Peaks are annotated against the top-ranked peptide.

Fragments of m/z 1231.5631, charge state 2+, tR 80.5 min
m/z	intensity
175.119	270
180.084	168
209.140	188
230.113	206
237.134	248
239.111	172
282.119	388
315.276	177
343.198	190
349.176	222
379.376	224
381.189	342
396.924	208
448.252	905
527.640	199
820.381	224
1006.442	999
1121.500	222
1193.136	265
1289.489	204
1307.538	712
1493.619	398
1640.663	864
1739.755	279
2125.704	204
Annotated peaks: 175.119 y1; 448.252 y4; 820.381 y7; 1006.442 y9; 1307.538 y12; 1640.663 y15; 343.198 b4; 209.140 int(HV-CO); 230.113 int(TGA); 237.134 int(HV); 282.119 int(GSH); 381.189 int(VGSH)
Proposed peptides: {"LTGAVGSHVFADGEDGEEQDVSSR": "very likely"}
Mods: none
Mass error: +5.0 ppm
Matched intensity: 65%
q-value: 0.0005
Observed mass: 2461.112 Da

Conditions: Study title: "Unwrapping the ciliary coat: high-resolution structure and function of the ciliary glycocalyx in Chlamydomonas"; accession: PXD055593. The sample is from Chlamydomonas reinhardtii. The study characterises the ciliary glycocalyx of Chlamydomonas reinhardtii, whose main component is the mucin-like glycoprotein FMG1B, using cryo-EM, cryo-ET and proteomics, and compares wild type with fmg1b and fmg1a-fmg1b mutants. The runs deposited here are in-source CID LC-MS/MS analyses of isolated cilia from the wild-type strain, used to identify N-glycosites of FMG1B. Sample details: strain: M32; genotype: wild type; material: isolated cilia. Protease used: trypsin. The spectra come from Q Exactive HF, and fragmentation was by HCD.